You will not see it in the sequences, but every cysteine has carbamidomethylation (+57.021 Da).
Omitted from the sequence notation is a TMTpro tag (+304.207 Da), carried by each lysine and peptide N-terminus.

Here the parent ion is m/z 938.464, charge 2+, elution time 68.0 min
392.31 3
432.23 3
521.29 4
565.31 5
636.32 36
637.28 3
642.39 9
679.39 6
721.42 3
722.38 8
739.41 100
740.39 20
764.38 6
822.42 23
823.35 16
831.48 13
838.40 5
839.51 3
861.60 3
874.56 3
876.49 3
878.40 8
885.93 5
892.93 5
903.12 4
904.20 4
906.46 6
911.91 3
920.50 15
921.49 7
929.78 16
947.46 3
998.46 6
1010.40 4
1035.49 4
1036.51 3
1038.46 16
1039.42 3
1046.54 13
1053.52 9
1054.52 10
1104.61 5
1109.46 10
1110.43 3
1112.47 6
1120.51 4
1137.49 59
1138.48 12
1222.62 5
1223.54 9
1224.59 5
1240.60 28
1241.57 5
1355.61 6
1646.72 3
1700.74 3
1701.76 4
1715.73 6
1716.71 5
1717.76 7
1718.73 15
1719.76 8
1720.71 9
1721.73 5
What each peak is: b1 392.31, y3 432.23, b2 521.29, b3 636.32, b3 isotope 637.28, y5 642.39, y6-H2O 721.42, y6-NH3 722.38, y6 739.41, y6 isotope 740.39, b4 764.38, y7 838.40, y7 isotope 839.51, b5 878.40, precursor-H2O++ 929.78, y8 998.46, b6 1038.46, b6 isotope 1039.42, a7 1109.46, y9 1112.47, b7-NH3 1120.51, b7 1137.49, b7 isotope 1138.48, y10-H2O 1222.62, y10-NH3 1223.54, y10-NH3 isotope 1224.59, y10 1240.60, y10 isotope 1241.57, y11 1355.61, b12 1701.76
Ranking: {"SEDQNCVPPLQER": 0.99}
Elemental formula: C71[13C]7H127N21[15N]2O28S
Calculated mass: 1874.9117 Da
Share of listed intensity explained: 63%
Source protein: Protein PRRC2B (PRRC2B, Q5JSZ5)
Position in protein: 721-733
Protein's organism: Homo sapiens
Precursor neutral mass: 1874.913 Da
Stretches of unproven order: P9-L10, Q11-E12

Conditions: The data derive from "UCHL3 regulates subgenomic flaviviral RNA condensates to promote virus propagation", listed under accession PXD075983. Species: Homo sapiens. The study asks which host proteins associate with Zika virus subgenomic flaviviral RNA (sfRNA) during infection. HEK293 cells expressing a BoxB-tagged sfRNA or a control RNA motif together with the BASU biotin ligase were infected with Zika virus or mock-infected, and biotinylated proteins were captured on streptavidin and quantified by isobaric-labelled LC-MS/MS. The sample: strain: HEK293; material: streptavidin pulldown of cell lysate; extract: biotinylated proteins (BASU proximity labelling, streptavidin enrichment); mixed conditions: ZIKV sfRNA-BoxB or control RNA motif, Zika virus or mock infection. Protease used: trypsin. Fragmentation: CID; instrument: Q Exactive HF. Fragments were measured at unit resolution, so match them within 0.5 m/z.